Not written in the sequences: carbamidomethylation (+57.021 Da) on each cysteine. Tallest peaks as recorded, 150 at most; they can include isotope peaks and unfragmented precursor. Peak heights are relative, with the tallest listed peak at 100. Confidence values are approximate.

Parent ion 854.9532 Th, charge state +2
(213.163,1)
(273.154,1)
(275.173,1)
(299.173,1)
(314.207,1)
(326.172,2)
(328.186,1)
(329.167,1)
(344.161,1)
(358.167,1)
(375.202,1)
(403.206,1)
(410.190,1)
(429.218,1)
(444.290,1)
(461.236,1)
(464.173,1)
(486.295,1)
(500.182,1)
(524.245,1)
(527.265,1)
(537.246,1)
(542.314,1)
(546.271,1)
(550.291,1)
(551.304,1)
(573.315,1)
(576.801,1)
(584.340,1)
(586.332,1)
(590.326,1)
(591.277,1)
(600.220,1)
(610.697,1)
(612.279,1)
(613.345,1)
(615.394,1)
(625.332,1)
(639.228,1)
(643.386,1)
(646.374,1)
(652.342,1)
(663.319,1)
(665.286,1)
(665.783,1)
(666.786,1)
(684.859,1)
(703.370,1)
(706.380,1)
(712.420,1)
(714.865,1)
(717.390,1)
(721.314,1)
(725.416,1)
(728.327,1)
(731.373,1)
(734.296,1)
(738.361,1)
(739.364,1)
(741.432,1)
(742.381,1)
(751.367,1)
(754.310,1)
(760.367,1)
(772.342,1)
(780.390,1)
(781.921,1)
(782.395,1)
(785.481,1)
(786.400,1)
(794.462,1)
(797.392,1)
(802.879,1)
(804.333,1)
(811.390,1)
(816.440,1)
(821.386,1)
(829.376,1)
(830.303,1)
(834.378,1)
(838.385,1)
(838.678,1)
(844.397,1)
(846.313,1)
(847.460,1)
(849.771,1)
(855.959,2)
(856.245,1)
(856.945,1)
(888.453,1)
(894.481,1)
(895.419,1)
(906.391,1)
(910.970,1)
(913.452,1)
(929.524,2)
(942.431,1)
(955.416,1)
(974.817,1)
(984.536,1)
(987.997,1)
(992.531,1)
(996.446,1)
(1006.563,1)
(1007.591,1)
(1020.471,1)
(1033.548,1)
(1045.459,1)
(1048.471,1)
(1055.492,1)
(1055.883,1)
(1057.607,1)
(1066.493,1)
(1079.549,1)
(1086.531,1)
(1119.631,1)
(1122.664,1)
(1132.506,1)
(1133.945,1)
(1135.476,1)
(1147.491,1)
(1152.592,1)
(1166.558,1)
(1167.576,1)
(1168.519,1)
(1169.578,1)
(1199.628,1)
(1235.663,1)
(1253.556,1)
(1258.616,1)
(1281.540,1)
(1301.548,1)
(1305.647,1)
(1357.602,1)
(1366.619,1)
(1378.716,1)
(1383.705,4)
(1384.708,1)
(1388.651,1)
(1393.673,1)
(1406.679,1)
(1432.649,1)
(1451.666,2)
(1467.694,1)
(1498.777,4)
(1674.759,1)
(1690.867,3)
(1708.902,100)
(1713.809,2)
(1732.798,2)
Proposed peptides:
1) PLDPTQQILIEEGQK | 85%
2) something unlisted | 15%
Mods: none
Calculated monoisotopic mass: 1707.9043 Da
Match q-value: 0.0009
Observed mass: 1707.892 Da
Cleavage: one end was not made by the enzyme
Order not shown by the fragments: P1-L2, P4-Q7, I10-E11, E12-G13, Q14-K15
Marked peaks: y(2) (275.173), y(4) (461.236), y(6) (703.370), y(7) (816.440), y(8) (929.524), y(13) (1498.777), b(3) (326.172), b(7) (780.390), b(9) (1006.563)

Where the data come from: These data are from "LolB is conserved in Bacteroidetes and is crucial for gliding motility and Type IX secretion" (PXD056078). Sample origin: Flavobacterium johnsoniae. Cleavage enzyme: trypsin. Note that the instrument was timsTOF Pro.